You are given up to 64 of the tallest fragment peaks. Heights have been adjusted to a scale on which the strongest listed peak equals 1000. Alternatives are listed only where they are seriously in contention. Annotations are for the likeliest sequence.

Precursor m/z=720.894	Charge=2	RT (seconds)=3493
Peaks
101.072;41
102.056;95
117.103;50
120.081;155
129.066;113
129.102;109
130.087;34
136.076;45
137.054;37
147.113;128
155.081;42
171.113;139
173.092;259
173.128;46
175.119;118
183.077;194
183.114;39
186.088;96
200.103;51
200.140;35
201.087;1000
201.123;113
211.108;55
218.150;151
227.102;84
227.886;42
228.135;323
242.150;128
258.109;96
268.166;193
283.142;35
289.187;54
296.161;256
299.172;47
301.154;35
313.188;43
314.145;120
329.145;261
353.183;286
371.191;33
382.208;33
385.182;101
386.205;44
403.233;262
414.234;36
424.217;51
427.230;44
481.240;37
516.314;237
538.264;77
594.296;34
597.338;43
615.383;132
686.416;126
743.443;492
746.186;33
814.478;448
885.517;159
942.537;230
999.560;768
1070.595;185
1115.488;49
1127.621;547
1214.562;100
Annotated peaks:
147.11  y_1
218.15  y_2
289.19  y_3
403.23  y_4
516.31  y_5
615.38  y_6
686.42  y_7
743.44  y_8
814.48  y_9
885.52  y_10
942.54  y_11
999.56  y_12
1070.60  y_13
1127.62  y_14
201.09  b_2
371.19  b_4
129.10  y_1-H2O
130.09  y_1-NH3
200.14  y_2-H2O
201.12  y_2-NH3
386.21  y_4-NH3
183.08  b_2-H2O
296.16  b_3-H2O
353.18  b_4-H2O
424.22  b_5-H2O
481.24  b_6-H2O
538.26  b_7-H2O
102.06  a_1
173.09  a_2
101.07  int. GA-CO
129.07  int. GA
171.11  int. IG
186.09  int. NA
200.10  int. GAA
228.14  int. LN
242.15  int. AIG
299.17  int. LNA
313.19  int. AIGA
Suggested sequence: EAIGAGGAAGAVLNAAK
Confidence in the match: secure
Competing matches: none in contention
Modifications: none; Molecular formula: C61H105N19O21; Calculated mass: 1439.7732 Da; Bond coverage: 15 of 16; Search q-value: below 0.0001; From protein: 1-deoxy-D-xylulose 5-phosphate reductoisomerase (dxr, A1B969); Stretches of unproven order: E1-A2

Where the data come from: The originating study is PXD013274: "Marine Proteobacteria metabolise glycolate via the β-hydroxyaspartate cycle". The biological material was derived from Paracoccus denitrificans PD1222. Sample details: strain: PD1222; material: cells; time: mid-exponential phase; extract: SDS lysate, tryptic peptides (SP3). The digestion used trypsin. The peptides were measured on Q Exactive.